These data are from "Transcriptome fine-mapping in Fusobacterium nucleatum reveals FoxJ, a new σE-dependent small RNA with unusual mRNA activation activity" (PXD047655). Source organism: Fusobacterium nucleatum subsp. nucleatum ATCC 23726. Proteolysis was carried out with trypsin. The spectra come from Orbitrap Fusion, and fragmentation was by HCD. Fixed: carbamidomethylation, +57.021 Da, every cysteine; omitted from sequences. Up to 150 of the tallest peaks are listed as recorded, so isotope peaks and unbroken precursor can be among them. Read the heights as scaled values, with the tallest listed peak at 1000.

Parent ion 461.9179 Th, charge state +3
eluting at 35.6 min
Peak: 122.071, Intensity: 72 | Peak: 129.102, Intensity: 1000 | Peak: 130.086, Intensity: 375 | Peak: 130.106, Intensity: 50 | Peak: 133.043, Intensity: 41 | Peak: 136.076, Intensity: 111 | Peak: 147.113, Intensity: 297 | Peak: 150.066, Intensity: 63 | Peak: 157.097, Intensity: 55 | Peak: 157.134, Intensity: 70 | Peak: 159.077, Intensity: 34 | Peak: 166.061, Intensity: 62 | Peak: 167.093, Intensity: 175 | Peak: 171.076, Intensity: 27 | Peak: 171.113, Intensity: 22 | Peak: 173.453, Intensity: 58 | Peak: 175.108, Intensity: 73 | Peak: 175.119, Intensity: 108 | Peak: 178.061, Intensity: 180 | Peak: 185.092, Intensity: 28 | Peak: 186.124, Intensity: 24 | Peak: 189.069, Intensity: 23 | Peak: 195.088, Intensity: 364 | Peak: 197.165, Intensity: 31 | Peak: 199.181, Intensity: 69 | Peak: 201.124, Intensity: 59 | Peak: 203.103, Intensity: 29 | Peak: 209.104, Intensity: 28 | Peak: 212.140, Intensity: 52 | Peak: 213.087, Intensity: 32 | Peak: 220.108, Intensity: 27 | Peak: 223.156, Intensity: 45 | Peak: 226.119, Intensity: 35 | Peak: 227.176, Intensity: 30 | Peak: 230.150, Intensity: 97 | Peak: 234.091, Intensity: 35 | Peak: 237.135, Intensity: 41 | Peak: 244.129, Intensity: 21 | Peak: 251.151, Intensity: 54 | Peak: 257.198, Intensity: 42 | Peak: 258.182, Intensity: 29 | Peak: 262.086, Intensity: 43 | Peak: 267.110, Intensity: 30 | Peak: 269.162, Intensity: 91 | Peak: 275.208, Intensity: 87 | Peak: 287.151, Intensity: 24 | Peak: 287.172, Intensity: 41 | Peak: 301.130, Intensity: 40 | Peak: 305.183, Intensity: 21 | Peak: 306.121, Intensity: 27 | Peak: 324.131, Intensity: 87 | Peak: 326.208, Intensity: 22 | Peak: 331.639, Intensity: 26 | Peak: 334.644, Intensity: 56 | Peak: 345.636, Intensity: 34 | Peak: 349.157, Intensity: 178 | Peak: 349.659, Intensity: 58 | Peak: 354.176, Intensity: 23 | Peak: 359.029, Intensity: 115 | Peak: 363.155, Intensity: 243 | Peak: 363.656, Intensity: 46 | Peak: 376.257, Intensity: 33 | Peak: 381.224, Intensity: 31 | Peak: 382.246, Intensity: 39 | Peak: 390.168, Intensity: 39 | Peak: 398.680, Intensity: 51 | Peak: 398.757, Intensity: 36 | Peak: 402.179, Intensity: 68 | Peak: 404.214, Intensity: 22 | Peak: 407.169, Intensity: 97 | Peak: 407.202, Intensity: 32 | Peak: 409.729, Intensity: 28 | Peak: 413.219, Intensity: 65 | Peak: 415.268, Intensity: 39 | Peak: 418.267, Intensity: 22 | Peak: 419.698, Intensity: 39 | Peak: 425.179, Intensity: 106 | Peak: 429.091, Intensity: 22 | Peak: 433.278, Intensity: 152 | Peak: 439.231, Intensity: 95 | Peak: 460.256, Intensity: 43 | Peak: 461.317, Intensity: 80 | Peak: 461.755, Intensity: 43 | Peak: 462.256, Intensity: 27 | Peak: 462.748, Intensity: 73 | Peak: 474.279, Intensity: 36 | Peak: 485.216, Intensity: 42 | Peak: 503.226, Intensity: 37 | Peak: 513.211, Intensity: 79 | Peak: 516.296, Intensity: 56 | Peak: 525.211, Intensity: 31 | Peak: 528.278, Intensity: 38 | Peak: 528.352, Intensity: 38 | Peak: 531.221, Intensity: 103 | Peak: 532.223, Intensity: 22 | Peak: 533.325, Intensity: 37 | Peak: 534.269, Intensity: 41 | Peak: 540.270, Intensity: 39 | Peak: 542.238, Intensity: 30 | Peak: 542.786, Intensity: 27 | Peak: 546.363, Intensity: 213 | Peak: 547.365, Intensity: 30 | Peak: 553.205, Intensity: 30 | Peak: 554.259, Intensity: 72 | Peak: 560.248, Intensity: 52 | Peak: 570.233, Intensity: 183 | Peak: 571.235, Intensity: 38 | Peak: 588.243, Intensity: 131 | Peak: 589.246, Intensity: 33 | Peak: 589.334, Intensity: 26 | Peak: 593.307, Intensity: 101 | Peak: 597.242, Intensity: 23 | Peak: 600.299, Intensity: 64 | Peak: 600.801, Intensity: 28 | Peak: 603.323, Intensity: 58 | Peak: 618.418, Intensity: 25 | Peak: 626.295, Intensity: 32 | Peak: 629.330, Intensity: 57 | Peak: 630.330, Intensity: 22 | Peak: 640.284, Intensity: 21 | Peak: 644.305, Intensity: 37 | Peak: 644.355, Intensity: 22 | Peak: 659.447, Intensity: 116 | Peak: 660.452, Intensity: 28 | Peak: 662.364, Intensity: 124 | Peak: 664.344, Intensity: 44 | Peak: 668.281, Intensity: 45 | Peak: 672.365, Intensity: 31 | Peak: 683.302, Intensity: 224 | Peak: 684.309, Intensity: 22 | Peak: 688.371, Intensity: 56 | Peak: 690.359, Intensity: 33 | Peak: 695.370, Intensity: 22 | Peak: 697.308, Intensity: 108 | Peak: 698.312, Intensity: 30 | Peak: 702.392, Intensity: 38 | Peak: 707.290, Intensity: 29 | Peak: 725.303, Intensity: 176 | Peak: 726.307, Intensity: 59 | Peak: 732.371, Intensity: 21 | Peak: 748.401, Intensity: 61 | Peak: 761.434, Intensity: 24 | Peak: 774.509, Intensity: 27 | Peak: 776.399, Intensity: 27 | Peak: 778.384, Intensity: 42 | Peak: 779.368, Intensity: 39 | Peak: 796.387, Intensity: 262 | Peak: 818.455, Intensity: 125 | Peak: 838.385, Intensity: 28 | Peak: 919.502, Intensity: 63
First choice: GHETYHIIGTKK (firm, 99%)
Molecular formula: C62H98N18O18 | Backbone bonds with an ion: 10 of 11 | From protein: UDP-N-acetylmuramoyl-L-alanyl-D-glutamate--2,6-diaminopimelate ligase (murE, Q8R635) | Protein's organism: Fusobacterium nucleatum | Neutral mass: 1382.732 Da | Order taken from the database: G1-H2
Explained peaks: 129.102 = y1-H2O | 130.086 = y1-NH3 | 130.106 = y1-H2O iso1 | 136.076 = Y immonium | 147.113 = y1 | 167.093 = a2 | 195.088 = b2 | 257.198 = y2-H2O | 258.182 = y2-NH3 | 269.162 = internal-GTK-H2O | 275.208 = y2 | 287.172 = internal-GTK | 306.121 = b3-H2O | 324.131 = b3 | 363.155 = b6(2+) | 363.656 = b6(2+) iso1 | 376.257 = y3 | 398.757 = y7(2+) | 402.179 = internal-TYH | 407.169 = b4-H2O | 415.268 = y4-H2O | 419.698 = b7(2+) | 425.179 = b4 | 433.278 = y4 | 528.352 = y5-H2O | 531.221 = internal-HETY | 532.223 = internal-HETY iso1 | 546.363 = y5 | 547.365 = y5 iso1 | 560.248 = a5 | 570.233 = b5-H2O | 571.235 = b5-H2O iso1 | 588.243 = b5 | 589.246 = b5 iso1 | 659.447 = y6 | 660.452 = y6 iso1 | 697.308 = a6 | 698.312 = a6 iso1 | 707.290 = b6-H2O | 725.303 = b6 | 726.307 = b6 iso1 | 838.385 = b7
Likely also present: KLEDYTR/2 at m/z 462.74, with 175.119 = y1 | 439.231 = y3 | 554.259 = y4 | 683.302 = y5 | 796.387 = y6